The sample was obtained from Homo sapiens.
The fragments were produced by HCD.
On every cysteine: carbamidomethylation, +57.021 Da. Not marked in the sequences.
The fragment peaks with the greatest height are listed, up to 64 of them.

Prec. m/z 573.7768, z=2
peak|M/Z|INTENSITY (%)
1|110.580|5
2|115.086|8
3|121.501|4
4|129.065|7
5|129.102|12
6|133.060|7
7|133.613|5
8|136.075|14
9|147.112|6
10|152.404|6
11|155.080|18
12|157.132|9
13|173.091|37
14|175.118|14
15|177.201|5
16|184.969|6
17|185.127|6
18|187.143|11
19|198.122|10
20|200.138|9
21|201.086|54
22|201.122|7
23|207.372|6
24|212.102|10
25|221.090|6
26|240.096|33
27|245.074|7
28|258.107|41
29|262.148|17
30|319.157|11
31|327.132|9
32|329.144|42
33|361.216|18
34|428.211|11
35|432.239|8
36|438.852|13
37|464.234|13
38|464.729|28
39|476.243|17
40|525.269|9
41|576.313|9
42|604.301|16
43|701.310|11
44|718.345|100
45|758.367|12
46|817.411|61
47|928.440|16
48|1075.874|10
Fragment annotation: {"y1 +R": 175.118, "y2 +S": 262.148, "y3 +V": 361.216, "y4 +D": 476.243, "y5 +Q": 604.301, "y6 +N": 718.345, "y7 +V": 817.411, "b2 +AE": 201.086, "b3 +Q": 329.144, "b4 +V": 428.211, "y6-NH3": 701.310, "y8-NH3": 928.440, "y8-H2O++": 464.234, "y8-NH3++": 464.729, "a2": 173.091, "int EQ-H2O": 240.096, "int EQ": 258.107}
Likeliest peptide: AEQVNQDVSR with an M+1 precursor
Match confidence: 90%
PTMs: none; Theoretical neutral mass: 1144.5473 Da; Protein's organism: Homo sapiens; Neutral mass: 1145.539 Da (M+1 peak); Order not shown by the fragments: A1-E2